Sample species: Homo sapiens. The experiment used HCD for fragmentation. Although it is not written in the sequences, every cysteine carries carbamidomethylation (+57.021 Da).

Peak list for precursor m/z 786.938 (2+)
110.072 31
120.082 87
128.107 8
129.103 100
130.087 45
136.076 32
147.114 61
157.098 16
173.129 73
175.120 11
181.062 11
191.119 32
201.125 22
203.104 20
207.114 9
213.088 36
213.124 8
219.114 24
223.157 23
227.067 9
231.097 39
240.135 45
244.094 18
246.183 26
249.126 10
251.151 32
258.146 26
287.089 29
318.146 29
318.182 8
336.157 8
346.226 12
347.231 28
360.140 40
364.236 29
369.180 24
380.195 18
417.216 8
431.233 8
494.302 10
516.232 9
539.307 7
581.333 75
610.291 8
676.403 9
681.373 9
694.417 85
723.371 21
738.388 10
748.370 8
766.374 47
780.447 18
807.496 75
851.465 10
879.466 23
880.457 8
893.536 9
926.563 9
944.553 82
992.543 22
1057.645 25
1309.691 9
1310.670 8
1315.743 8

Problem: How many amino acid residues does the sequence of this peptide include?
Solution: Number of residues: 14.

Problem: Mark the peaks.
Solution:
y1 +K 147.114
y2 +V 246.183
y3 +T 347.231
y4 +F 494.302
y5 +S 581.333
y6 +I 694.417
y7 +I 807.496
y8 +H 944.553
y9 +L 1057.645
y11 +EE 1315.743
b2 +GV 157.098
b3 +T 258.146
b5 +EE 516.232
b7 +LH 766.374
b8 +I 879.466
b9 +I 992.543
y1-NH3 130.087
y6-H2O 676.403
y8-H2O 926.563
b3-H2O 240.135
b4-H2O 369.180
b7-H2O 748.370
b8-H2O 2+ 431.233
b12-H2O 1309.691
a2 129.103
a8 851.465
internal-VT-CO 173.129
internal-VT 201.125
internal-TE-CO 203.104
internal-TE-H2O 213.088
internal-LH-CO 223.157
internal-TE 231.097
internal-FT 249.126
internal-LH 251.151
internal-SFT-H2O 318.146
internal-SFT 336.157
internal-TEE 360.140
internal-LHI 364.236
internal-ELH 380.195
imm(H) 110.072
imm(F) 120.082

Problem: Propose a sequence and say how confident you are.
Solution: GVTEELHIISFTVK, 0.99

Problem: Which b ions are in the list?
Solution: b2, b3, b5, b7, b8 and b9.

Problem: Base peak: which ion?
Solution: Ion: a2. m/z: 129.103. Corresponds to the first 2 residues (GV), charge 1+, minus CO.

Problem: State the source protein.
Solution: Signal transducer and activator of transcription 2 (STAT2, P52630), residues 423 to 436.

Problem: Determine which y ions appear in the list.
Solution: y1, y2, y3, y4, y5, y6, y7, y8, y9 and y11.